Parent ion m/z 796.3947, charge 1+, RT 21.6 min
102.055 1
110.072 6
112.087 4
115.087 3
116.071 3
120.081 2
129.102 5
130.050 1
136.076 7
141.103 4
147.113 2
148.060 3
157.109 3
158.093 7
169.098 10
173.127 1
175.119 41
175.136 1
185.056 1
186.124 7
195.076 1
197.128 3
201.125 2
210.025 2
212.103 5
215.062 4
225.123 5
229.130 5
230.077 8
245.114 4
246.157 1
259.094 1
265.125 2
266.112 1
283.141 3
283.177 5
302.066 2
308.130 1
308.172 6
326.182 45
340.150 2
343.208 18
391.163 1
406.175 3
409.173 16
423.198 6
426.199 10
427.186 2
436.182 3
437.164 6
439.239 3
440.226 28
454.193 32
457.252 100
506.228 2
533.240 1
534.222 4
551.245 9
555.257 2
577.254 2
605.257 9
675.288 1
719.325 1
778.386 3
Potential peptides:
* [Gln->pyro-Glu]-QLDNPAR, secure
Mods: cyclisation to pyroglutamate on the N-terminus
Formula: C33H53N11O12
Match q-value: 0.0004
From protein: Ubiquitin carboxyl-terminal hydrolase 5 (Usp5, P56399)
Residues: 185-191
Species: Mus musculus
Neutral mass: 795.387 Da
Peak assignments: y1+ = 175.12; y2+ = 246.16; y3+ = 343.21; y4+ = 457.25; b2+ = 225.12; b3+ = 340.15; b4+ = 454.19; b5+ = 551.25; y1-H2O+ = 157.11; y4-H2O+ = 439.24; y4-NH3+ = 440.23; y5-NH3+ = 555.26; b4-H2O+ = 436.18; b4-NH3+ = 437.16; b5-H2O+ = 533.24; b5-NH3+ = 534.22; b6-NH3+ = 605.26; a2+ = 197.13; a4+ = 426.20; precursor-H2O+ = 778.39; internal-PA-CO = 141.10; internal-PA = 169.10; internal-NP = 212.10; internal-DN = 230.08; internal-NPA = 283.14; imm R-NH3 = 112.09

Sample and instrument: Organism: Mus musculus. The digest was prepared with trypsin. These spectra were measured on Q Exactive HF.